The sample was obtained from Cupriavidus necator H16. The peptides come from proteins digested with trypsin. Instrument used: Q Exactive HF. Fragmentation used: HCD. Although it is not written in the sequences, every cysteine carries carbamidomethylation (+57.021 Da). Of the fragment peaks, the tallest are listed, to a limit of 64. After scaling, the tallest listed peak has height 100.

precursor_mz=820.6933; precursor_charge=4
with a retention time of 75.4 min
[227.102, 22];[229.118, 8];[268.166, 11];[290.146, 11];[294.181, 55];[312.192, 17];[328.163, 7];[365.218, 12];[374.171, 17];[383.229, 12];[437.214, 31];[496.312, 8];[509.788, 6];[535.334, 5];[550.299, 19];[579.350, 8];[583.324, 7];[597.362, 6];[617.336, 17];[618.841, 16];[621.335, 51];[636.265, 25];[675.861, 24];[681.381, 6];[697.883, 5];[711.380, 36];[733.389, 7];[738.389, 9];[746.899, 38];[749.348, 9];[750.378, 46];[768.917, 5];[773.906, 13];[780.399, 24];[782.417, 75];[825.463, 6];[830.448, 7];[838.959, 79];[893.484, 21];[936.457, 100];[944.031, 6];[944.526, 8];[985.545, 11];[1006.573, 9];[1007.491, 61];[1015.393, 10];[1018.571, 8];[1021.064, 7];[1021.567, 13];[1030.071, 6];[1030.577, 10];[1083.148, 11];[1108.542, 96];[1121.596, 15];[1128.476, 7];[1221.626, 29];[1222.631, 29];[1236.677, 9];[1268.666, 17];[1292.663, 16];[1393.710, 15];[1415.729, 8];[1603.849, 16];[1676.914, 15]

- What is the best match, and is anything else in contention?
  IVGHKPASLDFANAAALPLTAITAWEALFDR
Confidence: 99%
Not ruled out: none

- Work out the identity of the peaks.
  229.118 LD internal, 290.146 y2+, 294.181 PLT-H2O internal, 312.192 PLT internal, 328.163 ANAA internal, 383.229 PLTA internal, 437.214 y3+, 496.312 PLTAI internal, 509.788 b10++, 535.334 b5+, 550.299 y4+, 583.324 b11++, 597.362 PLTAIT internal, 618.841 b12++, 621.335 y5+, 675.861 b13++, 711.380 b14++, 738.389 b15-NH3++, 746.899 b15++, 750.378 y6+, 773.906 b16-NH3++, 782.417 b16++, 830.448 b17-NH3++, 838.959 b17++, 936.457 y7+, 944.031 b19++, 944.526 b19++ isotope, 985.545 b20-H2O++, 1007.491 y8+, 1018.571 b10+, 1021.064 b21-H2O++, 1021.567 b21-H2O++ isotope, 1030.071 b21++, 1030.577 b21++ isotope, 1108.542 y9+, 1221.626 y10+, 1222.631 y10+ isotope, 1236.677 b12+, 1292.663 y11+, 1393.710 y12+, 1603.849 y14+, 1676.914 b17+

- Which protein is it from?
  Zinc-type alcohol dehydrogenase-like protein (H16_B1699, Q0K0J0), residues 109 to 139.

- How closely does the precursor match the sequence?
  Calc. m/z 820.6936, error -0.3 ppm.

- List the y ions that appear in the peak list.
  y2, y3, y4, y5, y6, y7, y8, y9, y10, y11, y12 and y14.

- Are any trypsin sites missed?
  No, none.